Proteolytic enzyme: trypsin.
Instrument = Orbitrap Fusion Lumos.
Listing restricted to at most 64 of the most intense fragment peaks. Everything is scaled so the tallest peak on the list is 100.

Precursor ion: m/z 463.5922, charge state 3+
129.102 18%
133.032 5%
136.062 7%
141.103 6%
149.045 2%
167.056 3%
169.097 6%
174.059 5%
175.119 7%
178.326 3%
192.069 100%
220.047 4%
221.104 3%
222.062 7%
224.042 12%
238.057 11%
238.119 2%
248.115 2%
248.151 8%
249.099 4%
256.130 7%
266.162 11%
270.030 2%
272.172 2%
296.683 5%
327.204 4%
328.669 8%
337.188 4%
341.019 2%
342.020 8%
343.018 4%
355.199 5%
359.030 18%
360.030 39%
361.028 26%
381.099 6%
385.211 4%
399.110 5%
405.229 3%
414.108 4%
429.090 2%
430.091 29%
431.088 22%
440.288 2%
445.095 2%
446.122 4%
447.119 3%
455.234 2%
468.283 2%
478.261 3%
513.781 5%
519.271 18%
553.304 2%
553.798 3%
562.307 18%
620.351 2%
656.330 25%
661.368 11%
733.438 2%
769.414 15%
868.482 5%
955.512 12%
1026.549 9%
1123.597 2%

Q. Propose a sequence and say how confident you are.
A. HKPASVLHNMVR
ID confidence: 0.99

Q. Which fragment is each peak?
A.
| m/z | ion |
|---|---|
| 175.12 | y1 |
| 238.12 | int(PAS-H2O) |
| 248.15 | b2-H2O |
| 256.13 | int(PAS) |
| 266.16 | b2 |
| 328.67 | y5++ |
| 355.20 | int(PASV) |
| 385.21 | y6++ |
| 405.23 | y3 |
| 468.28 | int(PASVL) |
| 478.26 | y8++ |
| 513.78 | y9++ |
| 519.27 | y4 |
| 553.30 | y10-H2O++ |
| 553.80 | y10-NH3++ |
| 562.31 | y10++ |
| 620.35 | b6 |
| 656.33 | y5 |
| 733.44 | b7 |
| 769.41 | y6 |
| 868.48 | y7 |
| 955.51 | y8 |
| 1026.55 | y9 |
| 1123.60 | y10 |

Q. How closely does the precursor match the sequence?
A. The deviation from the calculated m/z of 463.5908 is +2.9 ppm.

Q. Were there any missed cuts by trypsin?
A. Zero.